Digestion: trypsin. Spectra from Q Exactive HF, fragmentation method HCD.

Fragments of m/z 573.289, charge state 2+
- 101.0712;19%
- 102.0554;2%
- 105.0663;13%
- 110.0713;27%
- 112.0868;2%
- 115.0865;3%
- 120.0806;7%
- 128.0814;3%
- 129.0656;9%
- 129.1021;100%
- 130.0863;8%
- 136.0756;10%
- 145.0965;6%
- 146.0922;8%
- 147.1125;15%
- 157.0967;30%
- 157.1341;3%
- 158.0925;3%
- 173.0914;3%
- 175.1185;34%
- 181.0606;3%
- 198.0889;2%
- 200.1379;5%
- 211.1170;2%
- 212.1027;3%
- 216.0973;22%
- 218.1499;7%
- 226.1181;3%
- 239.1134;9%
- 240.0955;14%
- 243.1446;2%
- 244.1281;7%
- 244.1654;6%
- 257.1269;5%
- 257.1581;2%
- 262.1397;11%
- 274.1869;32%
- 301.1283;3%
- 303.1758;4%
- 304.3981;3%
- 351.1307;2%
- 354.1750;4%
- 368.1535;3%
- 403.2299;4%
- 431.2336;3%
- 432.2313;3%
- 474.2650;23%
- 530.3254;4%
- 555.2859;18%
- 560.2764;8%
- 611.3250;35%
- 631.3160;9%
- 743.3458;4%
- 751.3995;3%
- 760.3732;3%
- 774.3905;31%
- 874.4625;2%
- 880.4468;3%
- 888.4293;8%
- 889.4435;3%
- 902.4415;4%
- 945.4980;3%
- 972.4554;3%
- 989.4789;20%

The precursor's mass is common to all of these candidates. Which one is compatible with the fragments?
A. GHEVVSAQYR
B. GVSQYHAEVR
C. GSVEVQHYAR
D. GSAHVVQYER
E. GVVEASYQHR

B fits best.

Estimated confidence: secure
Peak labels:
ion	m/z
a2	129.10
y5	611.33
y1	175.12
y2	274.19
y6	774.39
b2	157.10
imm. H	110.07
y4	474.27
int SQ	216.10
y8	989.48
imm. Q	101.07
imm. Y	136.08
b3	244.13
y3	403.23
b7	743.35
y7	902.44
b4-H2O	354.18
b3-H2O	226.12
y8-NH3	972.46
y1-NH3	158.09
int YH	301.13
int SQ-H2O	198.09
imm. R-NH3	112.09
imm. E	102.06
y2-NH3	257.16